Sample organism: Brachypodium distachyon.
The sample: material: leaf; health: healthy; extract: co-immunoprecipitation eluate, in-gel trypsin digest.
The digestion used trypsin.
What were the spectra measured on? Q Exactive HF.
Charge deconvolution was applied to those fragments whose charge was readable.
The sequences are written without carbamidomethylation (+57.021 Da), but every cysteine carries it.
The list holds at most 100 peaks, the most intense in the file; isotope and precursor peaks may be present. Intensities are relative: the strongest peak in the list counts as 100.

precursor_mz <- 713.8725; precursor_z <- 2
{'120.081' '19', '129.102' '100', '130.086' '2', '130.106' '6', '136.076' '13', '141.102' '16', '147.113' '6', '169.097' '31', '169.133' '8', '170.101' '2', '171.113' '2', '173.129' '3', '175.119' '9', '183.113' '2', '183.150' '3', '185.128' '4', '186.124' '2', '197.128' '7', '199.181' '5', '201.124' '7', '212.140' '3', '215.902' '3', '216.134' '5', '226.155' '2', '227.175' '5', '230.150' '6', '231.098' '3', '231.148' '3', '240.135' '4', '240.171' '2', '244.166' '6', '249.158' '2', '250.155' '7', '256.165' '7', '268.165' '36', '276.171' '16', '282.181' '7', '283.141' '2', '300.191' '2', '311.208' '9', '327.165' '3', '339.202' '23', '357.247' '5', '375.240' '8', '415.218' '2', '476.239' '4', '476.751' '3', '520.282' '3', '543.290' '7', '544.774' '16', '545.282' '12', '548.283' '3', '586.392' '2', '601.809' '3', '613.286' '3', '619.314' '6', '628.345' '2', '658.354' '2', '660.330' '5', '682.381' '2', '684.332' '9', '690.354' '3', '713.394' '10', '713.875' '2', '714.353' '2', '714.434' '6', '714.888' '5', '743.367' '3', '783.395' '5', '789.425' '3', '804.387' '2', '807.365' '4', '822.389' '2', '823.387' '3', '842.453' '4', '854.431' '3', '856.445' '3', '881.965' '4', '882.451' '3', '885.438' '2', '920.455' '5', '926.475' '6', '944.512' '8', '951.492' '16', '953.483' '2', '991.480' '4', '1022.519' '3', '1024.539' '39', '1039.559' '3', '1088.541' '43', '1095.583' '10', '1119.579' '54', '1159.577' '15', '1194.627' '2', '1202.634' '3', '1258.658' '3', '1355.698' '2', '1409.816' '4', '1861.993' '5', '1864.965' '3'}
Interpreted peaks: 175.119: y1 | 660.330: y6 | 807.365: y7 | 920.455: y8 | 991.480: y9 | 1088.541: y10 | 544.774: y10^2 | 1159.577: y11 | 1355.698: y13 | 169.097: b2 | 268.165: b3 | 339.202: b4 | 953.483: b10 | 743.367: y7-CH4SO | 1024.539: y10-CH4SO | 1095.583: y11-CH4SO | 250.155: b3-H2O | 141.102: a2 | 240.171: a3 | 311.208: a4 | 713.875: parent^2 | 240.135: internal-APA | 282.181: internal-PAL | 170.101: b2 M+1
Top hit: APVAPALM(+15.99)DAAVER
P(correct): 99%
Mods: oxidation on M8 | Formula: C61H103N17O20S | Monoisotopic mass: 1425.7286 Da | Precursor mass error: +1.3 ppm | Share of listed intensity explained: 37% | Backbone bonds with an ion: 10 of 13 | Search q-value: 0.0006 | Protein match: Carbonic anhydrase (LOC100834303, A0A0Q3ISW1) | Position in protein: 49-62 | Measured neutral mass: 1425.730 Da | Termini: one end was not made by the enzyme